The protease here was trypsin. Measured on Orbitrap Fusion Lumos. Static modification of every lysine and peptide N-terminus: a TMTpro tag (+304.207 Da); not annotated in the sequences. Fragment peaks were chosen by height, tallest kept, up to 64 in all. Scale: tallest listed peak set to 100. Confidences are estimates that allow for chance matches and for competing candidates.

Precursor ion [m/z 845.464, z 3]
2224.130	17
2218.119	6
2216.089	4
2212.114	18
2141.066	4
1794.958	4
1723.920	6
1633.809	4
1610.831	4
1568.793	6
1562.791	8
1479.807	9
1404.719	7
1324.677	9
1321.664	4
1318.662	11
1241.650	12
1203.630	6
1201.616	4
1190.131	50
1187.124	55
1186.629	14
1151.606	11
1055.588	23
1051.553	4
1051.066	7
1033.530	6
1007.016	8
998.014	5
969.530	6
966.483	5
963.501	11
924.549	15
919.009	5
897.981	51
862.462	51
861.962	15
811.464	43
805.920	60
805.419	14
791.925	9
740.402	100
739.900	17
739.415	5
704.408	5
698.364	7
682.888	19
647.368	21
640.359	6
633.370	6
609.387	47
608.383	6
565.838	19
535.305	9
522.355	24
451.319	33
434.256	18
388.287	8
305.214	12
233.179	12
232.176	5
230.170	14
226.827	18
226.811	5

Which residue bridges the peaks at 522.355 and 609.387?
The observed gap, 87.032, agrees with the residue mass of serine (S), 87.032.

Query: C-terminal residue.
Residue: lysine (K).

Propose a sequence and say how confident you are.
ETYKYADMLAMSAK (near certain)

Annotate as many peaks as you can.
[(305.214, "tag ion"), (434.256, "b1"), (451.319, "y1"), (522.355, "y2"), (535.305, "b2"), (565.838, "b4 2+"), (609.387, "y3"), (647.368, "b5 2+"), (682.888, "b6 2+"), (698.364, "b3"), (740.402, "b7 2+"), (805.920, "b8 2+"), (811.464, "y5"), (862.462, "b9 2+"), (897.981, "b10 2+"), (919.009, "y11 2+"), (924.549, "y6"), (963.501, "b11 2+"), (998.014, "b12-H2O 2+"), (1007.016, "b12 2+"), (1033.530, "b13-H2O 2+"), (1051.066, "y13 2+"), (1055.588, "y7"), (1241.650, "y9"), (1404.719, "y10"), (1479.807, "b7"), (1610.831, "b8"), (1723.920, "b9"), (1794.958, "b10")]